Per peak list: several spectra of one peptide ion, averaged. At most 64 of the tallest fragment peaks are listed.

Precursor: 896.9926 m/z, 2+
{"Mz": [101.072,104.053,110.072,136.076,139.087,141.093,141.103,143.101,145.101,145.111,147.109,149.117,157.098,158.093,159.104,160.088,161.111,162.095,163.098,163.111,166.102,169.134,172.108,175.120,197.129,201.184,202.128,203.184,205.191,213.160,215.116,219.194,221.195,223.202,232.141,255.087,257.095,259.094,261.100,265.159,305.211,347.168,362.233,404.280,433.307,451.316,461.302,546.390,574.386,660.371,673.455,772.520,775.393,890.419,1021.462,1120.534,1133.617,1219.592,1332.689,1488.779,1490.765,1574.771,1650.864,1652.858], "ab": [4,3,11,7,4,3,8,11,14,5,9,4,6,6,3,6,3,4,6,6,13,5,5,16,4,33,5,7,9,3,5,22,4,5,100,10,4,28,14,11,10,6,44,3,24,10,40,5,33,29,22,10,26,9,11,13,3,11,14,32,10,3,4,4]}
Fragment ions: 175.120: y1; 232.141: y2; 347.168: y3; 660.371: y6; 775.393: y7; 890.419: y8; 1021.462: y9; 1120.534: y10; 1219.592: y11; 1332.689: y12; 362.233: b1; 461.302: b2; 574.386: b3; 673.455: b4; 772.520: b5; 1133.617: b8; 158.093: y1-NH3; 215.116: y2-NH3; 433.307: a2; 546.390: a3; 213.160: int(VL); 104.053: immonium M; 305.211: whole tag
Proposed sequence: (itraq8)-GVLVVMN(deam)DTVLDGR
Match probability: 0.99
Molecular formula: C70[13C]7H133N20[15N]O25S; Theoretical neutral mass: 1791.9707 Da; Share of listed intensity explained: 55%; Backbone bonds with an ion: 11 of 13; Organism: Escherichia coli; Stretches of unproven order: T9-L11

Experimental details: This sample is of Escherichia coli origin. Fragmentation method: HCD.